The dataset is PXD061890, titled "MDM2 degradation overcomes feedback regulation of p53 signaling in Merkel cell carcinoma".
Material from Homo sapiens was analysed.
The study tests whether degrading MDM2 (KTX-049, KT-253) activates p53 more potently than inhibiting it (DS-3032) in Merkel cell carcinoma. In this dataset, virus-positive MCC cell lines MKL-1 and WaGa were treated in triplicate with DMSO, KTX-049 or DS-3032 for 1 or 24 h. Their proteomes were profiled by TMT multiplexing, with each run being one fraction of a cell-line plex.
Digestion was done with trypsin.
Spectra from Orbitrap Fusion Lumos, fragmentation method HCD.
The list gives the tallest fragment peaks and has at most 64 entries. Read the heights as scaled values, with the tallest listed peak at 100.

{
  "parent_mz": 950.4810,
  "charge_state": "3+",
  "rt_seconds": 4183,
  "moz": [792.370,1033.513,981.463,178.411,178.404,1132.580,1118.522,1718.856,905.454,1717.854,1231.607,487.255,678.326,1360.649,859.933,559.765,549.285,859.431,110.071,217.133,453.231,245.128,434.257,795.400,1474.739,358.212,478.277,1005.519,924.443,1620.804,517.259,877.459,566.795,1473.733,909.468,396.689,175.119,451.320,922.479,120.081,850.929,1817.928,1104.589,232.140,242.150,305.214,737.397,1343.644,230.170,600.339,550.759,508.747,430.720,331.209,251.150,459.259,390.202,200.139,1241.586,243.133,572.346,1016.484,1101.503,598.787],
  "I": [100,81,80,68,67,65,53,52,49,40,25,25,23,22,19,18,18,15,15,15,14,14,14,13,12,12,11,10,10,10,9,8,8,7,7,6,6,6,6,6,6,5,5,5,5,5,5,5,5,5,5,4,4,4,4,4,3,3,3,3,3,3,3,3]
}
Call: (tmtpro)-EDENLQVPFLELHGESTEFVGR
Conf.: almost certain, 99%
Not ruled out: none found
Molecular formula: C120[13C]7H194N30[15N]2O42
Theoretical neutral mass: 2848.4204 Da
Mass error: +0.3 ppm
Protein's organism: Homo sapiens
Residues whose order the peaks leave open: S16-E18
Ions assigned: 175.119: y1; 232.140: y2; 331.209: y3; 478.277: y4; 795.400: y7; 924.443: y8; 981.463: y9; 1118.522: y10; 559.765: y10++; 1231.607: y11; 1360.649: y12; 1473.733: y13; 1620.804: y14; 1717.854: y15; 859.431: y15++; 434.257: b1; 549.285: b2; 678.326: b3; 792.370: b4; 905.454: b5; 1033.513: b6; 1132.580: b7; 1101.503: y10-NH3; 550.759: y10-H2O++; 1016.484: b6-NH3; 877.459: a5; 1005.519: a6; 1104.589: a7; 217.133: internal-PF-CO; 242.150: internal-LQ; 243.133: internal-LE; 245.128: internal-PF; 251.150: internal-LH; 358.212: internal-PFL; 390.202: internal-FLE; 487.255: internal-PFLE; 600.339: internal-PFLEL; 737.397: internal-PFLELH; 110.071: imm. H; 120.081: imm. F; 305.214: tag ion; 859.933: y15++ iso1; 1474.739: y13 iso1; 1718.856: y15 iso1